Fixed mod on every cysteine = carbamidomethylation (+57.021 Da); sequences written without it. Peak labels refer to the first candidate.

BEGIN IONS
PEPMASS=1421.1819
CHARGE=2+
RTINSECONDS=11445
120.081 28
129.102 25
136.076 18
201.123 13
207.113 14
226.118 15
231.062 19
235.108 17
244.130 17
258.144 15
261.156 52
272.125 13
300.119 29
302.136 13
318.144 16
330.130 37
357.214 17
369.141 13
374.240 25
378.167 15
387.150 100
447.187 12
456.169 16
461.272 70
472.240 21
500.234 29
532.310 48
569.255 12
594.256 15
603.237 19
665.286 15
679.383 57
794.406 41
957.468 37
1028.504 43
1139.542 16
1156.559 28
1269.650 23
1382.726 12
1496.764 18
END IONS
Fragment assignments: 261.156 y2 +NK; 374.240 y3 +L; 461.272 y4 +S; 532.310 y5 +A; 679.383 y6 +F; 794.406 y7 +D; 957.468 y8 +Y; 1028.504 y9 +A; 1156.559 y10 +Q; 1269.650 y11 +L; 1382.726 y12 +L; 1496.764 y13 +N; 231.062 b2 +DD; 330.130 b3 +V; 387.150 b4 +G; 500.234 b5 +I; 129.102 y1-H2O; 244.130 y2-NH3; 357.214 y3-NH3; 1139.542 y10-NH3; 369.141 b4-H2O; 569.255 b6-H2O; 302.136 a3; 472.240 a5; 201.123 IS internal; 207.113 SF-CO internal; 235.108 SF internal; 258.144 GIS internal; 272.125 DVG internal; 378.167 FTE internal; 120.081 immonium F; 136.076 immonium Y
Top hit: DDVGISFTEFAYNLLQAYDFASLNK, very high
Modified residues: none
Elemental formula: C131H189N29O42
Monoisotopic mass: 2840.3545 Da
Mass error: -1.8 ppm
Bond coverage: 16 of 24
Source protein: Tyrosine--tRNA ligase (tyrS, B4EWL6)
Residues: 168-192
Residues the ladder does not order: S6-Y12, N24-K25

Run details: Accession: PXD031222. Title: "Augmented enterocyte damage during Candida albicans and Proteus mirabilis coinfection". The study covers Candida albicans and Proteus mirabilis HI4320. The sample: strain: HI4320; medium: KBM cell culture medium; treatment: none (unconditioned medium); time: 5 h. Enzyme: trypsin. Tandem mass spectra were obtained on Q Exactive HF.